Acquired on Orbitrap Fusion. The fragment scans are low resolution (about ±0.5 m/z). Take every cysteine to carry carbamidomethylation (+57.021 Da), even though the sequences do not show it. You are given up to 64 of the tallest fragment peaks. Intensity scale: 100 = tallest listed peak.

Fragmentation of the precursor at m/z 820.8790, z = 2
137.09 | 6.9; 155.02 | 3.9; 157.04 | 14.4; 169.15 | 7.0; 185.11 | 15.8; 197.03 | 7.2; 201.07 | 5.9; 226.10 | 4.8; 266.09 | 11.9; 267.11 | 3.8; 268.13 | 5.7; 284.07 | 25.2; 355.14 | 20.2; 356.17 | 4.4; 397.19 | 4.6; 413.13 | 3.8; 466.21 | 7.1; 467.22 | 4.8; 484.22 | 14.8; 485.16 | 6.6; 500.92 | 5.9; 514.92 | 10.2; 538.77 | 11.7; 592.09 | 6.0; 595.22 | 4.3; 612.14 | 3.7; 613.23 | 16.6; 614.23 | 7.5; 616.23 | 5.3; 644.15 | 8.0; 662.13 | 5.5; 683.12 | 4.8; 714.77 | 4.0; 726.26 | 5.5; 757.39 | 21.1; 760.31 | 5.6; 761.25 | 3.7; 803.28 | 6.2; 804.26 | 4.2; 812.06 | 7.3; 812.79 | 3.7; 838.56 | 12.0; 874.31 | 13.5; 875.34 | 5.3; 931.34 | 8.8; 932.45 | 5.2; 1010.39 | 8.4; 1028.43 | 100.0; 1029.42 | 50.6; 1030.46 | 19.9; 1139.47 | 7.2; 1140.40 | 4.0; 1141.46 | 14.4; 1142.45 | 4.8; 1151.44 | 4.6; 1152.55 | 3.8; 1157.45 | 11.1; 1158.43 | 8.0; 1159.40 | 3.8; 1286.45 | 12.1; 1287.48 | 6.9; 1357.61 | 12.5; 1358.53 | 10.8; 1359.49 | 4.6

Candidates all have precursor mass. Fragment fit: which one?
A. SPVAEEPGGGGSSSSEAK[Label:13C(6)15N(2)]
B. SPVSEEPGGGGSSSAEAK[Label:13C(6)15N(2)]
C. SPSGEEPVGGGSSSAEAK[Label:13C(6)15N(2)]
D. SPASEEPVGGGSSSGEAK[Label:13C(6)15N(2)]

SPVAEEPGGGGSSSSEAK[Label:13C(6)15N(2)], option A. Tally of matched b and y ions: 18 for A, 9 for B, 6 for C and 6 for D.

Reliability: 0.99
Annotation:
- 137.09: y1-H2O
- 155.02: y1
- 157.04: a2
- 185.11: b2
- 226.10: y2
- 266.09: b3-H2O
- 284.07: b3
- 355.14: b4 or y3
- 466.21: b5-H2O
- 484.22: b5
- 485.16: b5 iso1
- 514.92: y12++
- 595.22: b6-H2O
- 613.23: b6
- 614.23: b6 iso1
- 616.23: y6
- 644.15: y14++
- 760.31: y8
- 874.31: y10
- 875.34: y10 iso1
- 931.34: y11
- 932.45: y11 iso1
- 1010.39: y12-H2O
- 1028.43: y12
- 1029.42: y12 iso1
- 1139.47: y13-H2O
- 1157.45: y13
- 1158.43: y13 iso1
- 1286.45: y14 or b15
- 1357.61: y15
- 1358.53: y15 iso1